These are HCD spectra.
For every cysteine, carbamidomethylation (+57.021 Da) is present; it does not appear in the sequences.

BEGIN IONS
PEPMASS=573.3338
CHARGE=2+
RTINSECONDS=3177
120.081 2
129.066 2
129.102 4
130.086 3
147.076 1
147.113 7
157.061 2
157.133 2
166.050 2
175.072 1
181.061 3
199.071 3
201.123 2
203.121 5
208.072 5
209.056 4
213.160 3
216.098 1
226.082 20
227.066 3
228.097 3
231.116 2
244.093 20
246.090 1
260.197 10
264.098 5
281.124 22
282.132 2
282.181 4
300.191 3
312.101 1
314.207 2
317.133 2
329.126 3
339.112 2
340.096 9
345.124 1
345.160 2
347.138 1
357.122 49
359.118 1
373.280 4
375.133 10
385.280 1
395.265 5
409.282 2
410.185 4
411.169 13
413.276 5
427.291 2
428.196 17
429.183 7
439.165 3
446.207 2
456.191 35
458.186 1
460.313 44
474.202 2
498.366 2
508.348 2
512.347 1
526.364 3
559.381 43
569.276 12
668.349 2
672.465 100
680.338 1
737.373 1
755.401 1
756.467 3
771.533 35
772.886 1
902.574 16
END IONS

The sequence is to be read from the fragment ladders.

Precursor neutral mass is 1144.653 Da (m/z 573.3338, charge state 2+).

y-ion ladder, read starting at the C-terminus, from H2O plus a proton (19.018):
y1 147.113: +128.095 = K
y2 260.197: +113.084 = L/I
y3 373.280: +113.083 = L/I
y4 460.313: +87.033 = S
y5 559.381: +99.068 = V
y6 672.465: +113.084 = L/I
y7 771.533: +99.068 = V
y8 902.574: +131.041 = M
MH+ - last y ion: 243.09 = maybe D + Q, or E + N, or G + W; order not shown

Start at 1.007 (a proton) and follow the b series from the N-terminus:
b2 244.093: +243.086 = maybe D + Q, or E + N, or G + W; order not shown
b3 375.133: +131.040 = M
b4 474.202: +99.069 = V

What the steps support is [243.086]MVLVSLLK; they leave the rest open. L stands for leucine or isoleucine, which have the same mass.

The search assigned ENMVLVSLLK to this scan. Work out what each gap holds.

- EN: calculated 243.086, observed 243.086
Peptide mass: 1144.653 Da (calculated).

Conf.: very strong
Ions assigned: 147.113 [y1+] | 260.197 [y2+] | 373.280 [y3+] | 460.313 [y4+] | 559.381 [y5+] | 672.465 [y6+] | 771.533 [y7+] | 902.574 [y8+] | 244.093 [b2+] | 375.133 [b3+] | 474.202 [b4+] | 129.102 [y1-H2O+] | 130.086 [y1-NH3+] | 226.082 [b2-H2O+] | 227.066 [b2-NH3+] | 357.122 [b3-H2O+] | 456.191 [b4-H2O+] | 569.276 [b5-H2O+] | 668.349 [b6-H2O+] | 216.098 [a2+] | 347.138 [a3+] | 446.207 [a4+] | 201.123 [internal SL] | 203.121 [internal MV-CO] | 213.160 [internal VL] | 231.116 [internal MV] | 246.090 [internal NM] | 282.181 [internal LVS-H2O] | 300.191 [internal LVS] | 314.207 [internal SLL] | 345.160 [internal NMV] | 413.276 [internal LVSL]